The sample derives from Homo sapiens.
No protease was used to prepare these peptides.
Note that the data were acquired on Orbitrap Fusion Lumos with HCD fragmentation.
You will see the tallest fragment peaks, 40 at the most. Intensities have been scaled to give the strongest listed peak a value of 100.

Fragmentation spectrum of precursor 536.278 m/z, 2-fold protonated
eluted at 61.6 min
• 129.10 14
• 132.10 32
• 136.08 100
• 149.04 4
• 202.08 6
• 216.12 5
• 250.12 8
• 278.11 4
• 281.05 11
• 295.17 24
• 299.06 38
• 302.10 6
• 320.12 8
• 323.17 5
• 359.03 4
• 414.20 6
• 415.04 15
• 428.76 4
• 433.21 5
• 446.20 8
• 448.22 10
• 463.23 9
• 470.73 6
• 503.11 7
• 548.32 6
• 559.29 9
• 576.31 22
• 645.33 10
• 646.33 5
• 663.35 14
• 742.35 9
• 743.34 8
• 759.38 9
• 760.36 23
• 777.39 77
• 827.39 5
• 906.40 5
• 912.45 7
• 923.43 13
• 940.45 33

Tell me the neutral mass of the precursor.
That works out to 1070.541 Da: (m/z − 1.00728) × 2.

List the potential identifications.
KYGNLSNYL
Match probability: 99%
Competing matches: none

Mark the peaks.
{"136.08": "immonium Y", "777.39": "b7", "940.45": "b8", "132.10": "y1", "295.17": "y2", "760.36": "b7-NH3", "576.31": "b5", "663.35": "b6", "923.43": "b8-NH3", "448.22": "int(YGNL)", "645.33": "b6-H2O", "559.29": "b5-NH3", "463.23": "b4", "759.38": "b7-H2O", "446.20": "b4-NH3", "250.12": "int(NY-CO)", "912.45": "a8", "470.73": "b8^2", "202.08": "int(SN)", "548.32": "a5", "646.33": "b6-NH3", "323.17": "b6-H2O^2", "278.11": "int(NY)"}

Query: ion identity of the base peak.
m/z 136.08 = immonium Y; the immonium ion of tyrosine.

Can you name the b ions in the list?
b4, b5, b6, b7 and b8.

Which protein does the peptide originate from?
Vascular endothelial growth factor receptor 1 (FLT1, P17948), residues 913 to 921.